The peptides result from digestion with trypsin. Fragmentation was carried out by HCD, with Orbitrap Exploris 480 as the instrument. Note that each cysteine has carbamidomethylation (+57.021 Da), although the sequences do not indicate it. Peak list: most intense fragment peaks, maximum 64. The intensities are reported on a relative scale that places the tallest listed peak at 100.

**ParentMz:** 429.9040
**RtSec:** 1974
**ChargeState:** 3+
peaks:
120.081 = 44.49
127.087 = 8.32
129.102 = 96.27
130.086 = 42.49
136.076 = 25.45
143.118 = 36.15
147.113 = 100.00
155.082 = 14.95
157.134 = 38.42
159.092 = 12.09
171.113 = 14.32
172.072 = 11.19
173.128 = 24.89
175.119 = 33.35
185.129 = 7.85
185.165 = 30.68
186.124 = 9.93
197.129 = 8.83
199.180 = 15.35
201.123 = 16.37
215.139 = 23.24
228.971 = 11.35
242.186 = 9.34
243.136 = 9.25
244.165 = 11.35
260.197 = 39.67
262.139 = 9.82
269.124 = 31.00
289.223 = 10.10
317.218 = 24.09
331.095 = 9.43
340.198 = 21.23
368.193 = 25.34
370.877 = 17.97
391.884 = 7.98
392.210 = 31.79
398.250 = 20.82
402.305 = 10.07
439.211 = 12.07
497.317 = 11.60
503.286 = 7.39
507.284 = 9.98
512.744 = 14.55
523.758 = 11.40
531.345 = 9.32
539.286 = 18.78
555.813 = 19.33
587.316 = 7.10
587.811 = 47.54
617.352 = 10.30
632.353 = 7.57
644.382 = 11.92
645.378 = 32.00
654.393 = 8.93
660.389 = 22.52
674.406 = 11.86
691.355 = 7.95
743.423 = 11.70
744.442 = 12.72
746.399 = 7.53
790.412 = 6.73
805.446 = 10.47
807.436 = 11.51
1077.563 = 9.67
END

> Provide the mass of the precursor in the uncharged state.
First m/z − 1.00728, then × 3: 1286.690 Da.

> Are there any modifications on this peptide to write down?
Yes, oxidation on M6 and methylation on K10.

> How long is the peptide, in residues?
Residue count: 11.

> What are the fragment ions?
m/z 147.113: y1 +K
m/z 289.223: y2 +K[Methyl]
m/z 402.305: y3 +I
m/z 531.345: y4 +E
m/z 660.389: y5 +E
m/z 807.436: y6 +M[Oxidation]
m/z 1077.563: y9 +GNV
m/z 539.286: y9++
m/z 587.811: y10++ +P
m/z 392.210: y10+++
m/z 129.102: y1-H2O
m/z 130.086: y1-NH3
m/z 790.412: y6-NH3
m/z 507.284: y9-CH4SO++
m/z 555.813: y10-CH4SO++
m/z 269.124: PGN internal
m/z 368.193: PGNV internal

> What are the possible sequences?
IPGNVM[Oxidation]EEIK[Methyl]K - fairly confident, 90%